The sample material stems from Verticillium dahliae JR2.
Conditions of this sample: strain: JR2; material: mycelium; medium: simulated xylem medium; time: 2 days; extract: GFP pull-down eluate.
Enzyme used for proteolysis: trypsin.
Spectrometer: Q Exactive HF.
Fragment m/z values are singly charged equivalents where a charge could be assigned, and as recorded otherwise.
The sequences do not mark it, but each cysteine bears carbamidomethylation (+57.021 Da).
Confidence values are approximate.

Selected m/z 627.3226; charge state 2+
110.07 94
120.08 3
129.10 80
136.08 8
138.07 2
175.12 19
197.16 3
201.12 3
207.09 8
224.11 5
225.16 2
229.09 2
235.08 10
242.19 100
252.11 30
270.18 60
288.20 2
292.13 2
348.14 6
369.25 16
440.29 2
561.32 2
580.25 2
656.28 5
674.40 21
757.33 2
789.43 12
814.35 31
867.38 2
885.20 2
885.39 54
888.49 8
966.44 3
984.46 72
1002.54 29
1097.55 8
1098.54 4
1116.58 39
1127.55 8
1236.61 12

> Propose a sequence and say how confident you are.
HNNVDLCIIR (0.99)

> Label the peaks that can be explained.
175.12 is y1 +R, 288.20 is y2 +I, 561.32 is y4 +CI, 674.40 is y5 +L, 789.43 is y6 +D, 888.49 is y7 +V, 1002.54 is y8 +N, 1116.58 is y9 +N, 252.11 is b2 +HN, 580.25 is b5 +NVD, 966.44 is b8 +LCI, 235.08 is b2-NH3, 348.14 is b3-H2O, 224.11 is a2, 110.07 is imm. H

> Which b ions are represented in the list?
b2, b5 and b8.

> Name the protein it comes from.
Isocitrate dehydrogenase [NAD] subunit 1, mitochondrial (BJF96_g6384, A0A2J8BZZ0), residues 154 to 163.

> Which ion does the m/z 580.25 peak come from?
The ion b5 gives the peak at m/z 580.25; it corresponds to the first 5 residues (HNNVD), charge 1+.

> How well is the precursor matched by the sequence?
That is an error of -3.2 ppm, since the calculated m/z is 627.3246.